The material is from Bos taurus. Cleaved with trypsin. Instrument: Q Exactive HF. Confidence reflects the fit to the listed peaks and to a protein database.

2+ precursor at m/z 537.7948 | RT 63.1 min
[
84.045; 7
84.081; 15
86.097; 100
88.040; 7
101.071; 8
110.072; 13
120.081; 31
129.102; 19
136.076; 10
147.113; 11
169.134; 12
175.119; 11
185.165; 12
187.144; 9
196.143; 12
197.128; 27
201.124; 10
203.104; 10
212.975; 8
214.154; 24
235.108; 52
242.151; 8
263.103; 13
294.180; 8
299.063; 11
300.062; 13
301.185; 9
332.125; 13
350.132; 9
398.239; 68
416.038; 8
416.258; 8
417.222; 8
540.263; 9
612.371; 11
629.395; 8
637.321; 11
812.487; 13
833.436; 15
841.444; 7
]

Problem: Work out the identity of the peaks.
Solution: 147.11 -> y1 +K, 301.19 -> y3 +PG, 398.24 -> y4 +P, 612.37 -> y6 +TL, 812.49 -> y8 +SL, 263.10 -> b2 +DF, 350.13 -> b3 +S, 129.10 -> y1-H2O, 332.13 -> b3-H2O, 88.04 -> a1, 235.11 -> a2, 201.12 -> SL internal, 84.08 -> immonium K-NH3, 86.10 -> immonium L/I, 120.08 -> immonium F

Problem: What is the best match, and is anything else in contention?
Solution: DFSLTLPPGK - very strong

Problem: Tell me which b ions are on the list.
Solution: b2 and b3.